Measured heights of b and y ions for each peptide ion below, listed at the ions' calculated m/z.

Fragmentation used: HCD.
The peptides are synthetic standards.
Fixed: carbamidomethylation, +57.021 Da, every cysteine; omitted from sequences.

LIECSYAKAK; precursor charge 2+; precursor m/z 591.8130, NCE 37
147.113[36%] [y(1)]
218.150[28%] [y(2)]
227.175[49%] [b(2)]
346.245[37%] [y(3)]
356.218[4%] [b(3)]
414.208[5%] [y(7) 2+]
417.282[35%] [y(4)]
535.271[4%] [y(9) 2+]
580.345[15%] [y(5)]
667.377[36%] [y(6)]
827.408[53%] [y(7)]
956.451[100%] [y(8)]
1069.535[14%] [y(9)]

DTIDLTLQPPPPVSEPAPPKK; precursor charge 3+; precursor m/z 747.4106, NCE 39
147.113[25%] [y(1)]
217.082[49%] [b(2)]
275.208[5%] [y(2)]
319.205[3%] [y(6) 2+]
330.166[36%] [b(3)]
372.261[21%] [y(3)]
445.193[35%] [b(4)]
469.313[100%] [y(4)]
525.303[12%] [y(10) 2+]
558.277[5%] [b(5)]
573.830[60%] [y(11) 2+]
622.356[35%] [y(12) 2+]
637.403[41%] [y(6)]
659.325[7%] [b(6)]
670.882[20%] [y(13) 2+]
766.446[5%] [y(7)]
853.478[18%] [y(8)]
952.546[4%] [y(9)]
1049.599[34%] [y(10)]
1146.652[48%] [y(11)]
1243.704[18%] [y(12)]
1340.757[16%] [y(13)]

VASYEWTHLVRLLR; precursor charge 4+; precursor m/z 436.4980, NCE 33
171.113[15%] [b(2)]
175.119[14%] [y(1)]
385.274[6%] [y(6) 2+]
398.580[2%] [y(9) 3+]
401.287[3%] [y(3)]
453.803[15%] [y(7) 2+]
495.949[7%] [y(11) 3+]
504.327[46%] [y(8) 2+]
597.367[85%] [y(9) 2+]
661.888[100%] [y(10) 2+]
743.420[29%] [y(11) 2+]
786.936[11%] [y(12) 2+]

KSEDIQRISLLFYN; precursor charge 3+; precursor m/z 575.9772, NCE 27
133.061[90%] [y(1)]
216.134[1%] [b(2)]
296.124[40%] [y(2)]
443.193[4%] [y(3)]
460.204[2%] [b(4)]
485.769[2%] [b(8) 2+]
529.285[7%] [b(9) 2+]
573.288[2%] [b(5)]
577.322[5%] [y(9) 2+]
585.828[28%] [b(10) 2+]
633.864[5%] [y(10) 2+]
642.370[76%] [b(11) 2+]
715.904[100%] [b(12) 2+]
797.435[28%] [b(13) 2+]
857.448[2%] [b(7)]
970.532[2%] [b(8)]
1057.564[1%] [b(9)]

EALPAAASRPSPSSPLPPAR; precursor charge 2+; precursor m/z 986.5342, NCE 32
175.119[45%] [y(1)]
201.087[36%] [b(2)]
314.171[8%] [b(3)]
343.209[6%] [y(3)]
440.262[46%] [y(4)]
631.354[6%] [y(12) 2+]
650.398[20%] [y(6)]
674.870[8%] [y(13) 2+]
737.430[6%] [y(7)]
829.952[24%] [y(17) 2+]
867.468[28%] [b(9)]
921.515[11%] [y(9)]
922.013[72%] [y(19) 2+]
1051.553[8%] [b(11)]
1105.600[100%] [y(11)]
1322.670[13%] [b(14)]
1532.807[50%] [b(16)]
1797.949[12%] [b(19)]

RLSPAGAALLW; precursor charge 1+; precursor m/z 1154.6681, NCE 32
270.192[16%] [b(2)]
318.181[9%] [y(2)]
357.224[33%] [b(3)]
431.265[5%] [y(3)]
525.314[18%] [b(5)]
582.336[14%] [b(6)]
653.373[18%] [b(7)]
724.410[26%] [b(8)]
798.451[20%] [y(8)]
837.494[44%] [b(9)]
885.483[8%] [y(9)]
950.578[100%] [b(10)]
998.567[6%] [y(10)]